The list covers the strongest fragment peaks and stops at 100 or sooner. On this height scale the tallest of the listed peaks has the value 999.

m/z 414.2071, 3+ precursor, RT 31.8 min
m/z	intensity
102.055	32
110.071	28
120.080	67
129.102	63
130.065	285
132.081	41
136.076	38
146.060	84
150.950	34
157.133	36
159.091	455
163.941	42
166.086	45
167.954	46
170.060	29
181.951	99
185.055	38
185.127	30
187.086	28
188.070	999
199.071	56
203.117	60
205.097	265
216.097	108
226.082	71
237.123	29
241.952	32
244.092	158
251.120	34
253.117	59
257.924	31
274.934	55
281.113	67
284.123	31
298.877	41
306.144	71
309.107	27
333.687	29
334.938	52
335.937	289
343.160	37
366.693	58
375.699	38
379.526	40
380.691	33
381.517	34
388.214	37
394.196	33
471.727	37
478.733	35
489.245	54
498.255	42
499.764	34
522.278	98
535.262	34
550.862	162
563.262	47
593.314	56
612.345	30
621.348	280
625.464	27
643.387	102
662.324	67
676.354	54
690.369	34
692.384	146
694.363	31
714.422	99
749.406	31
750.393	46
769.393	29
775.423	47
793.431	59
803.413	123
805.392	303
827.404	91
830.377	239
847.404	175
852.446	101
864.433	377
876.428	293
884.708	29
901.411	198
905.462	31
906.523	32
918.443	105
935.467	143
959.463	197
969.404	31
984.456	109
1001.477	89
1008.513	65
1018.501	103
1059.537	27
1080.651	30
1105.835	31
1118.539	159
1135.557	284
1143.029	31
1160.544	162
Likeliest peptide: NEVIRHDATW
Assignment confidence: 99%
Competing matches: none close
Elemental formula: C54H81N17O17; Monoisotopic mass: 1239.5996 Da; Precursor error: -0.1 ppm; Explained intensity: 25%; Protein: DDB1- and CUL4-associated factor 15 (DCAF15, Q66K64); Measured neutral mass: 1239.599 Da; Residues the ladder does not order: N1-E2, I4-R5
Assignments:
y1 +W 205.10
y2 +T 306.14
b2 +NE 244.09
b3 +V 343.16
b5 +IR 612.35
b6 +H 749.41
b7 +D 864.43
b8 +A 935.47
y1-H2O 187.09
b2-H2O 226.08
b6-NH3 2+ 366.69
b7-NH3 847.40
b8-NH3 918.44
b9-H2O 1018.50
a2 216.10
internal IRHD 522.28
E immonium 102.06
H immonium 110.07
W immonium 159.09

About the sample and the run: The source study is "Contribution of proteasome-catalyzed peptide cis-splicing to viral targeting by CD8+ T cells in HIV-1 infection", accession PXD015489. The sample derives from Homo sapiens. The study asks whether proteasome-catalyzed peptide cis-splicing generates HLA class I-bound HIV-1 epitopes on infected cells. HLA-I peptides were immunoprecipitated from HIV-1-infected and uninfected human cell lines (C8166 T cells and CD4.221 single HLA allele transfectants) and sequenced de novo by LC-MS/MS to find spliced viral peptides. Protease: none. These spectra were measured on Orbitrap Fusion Lumos.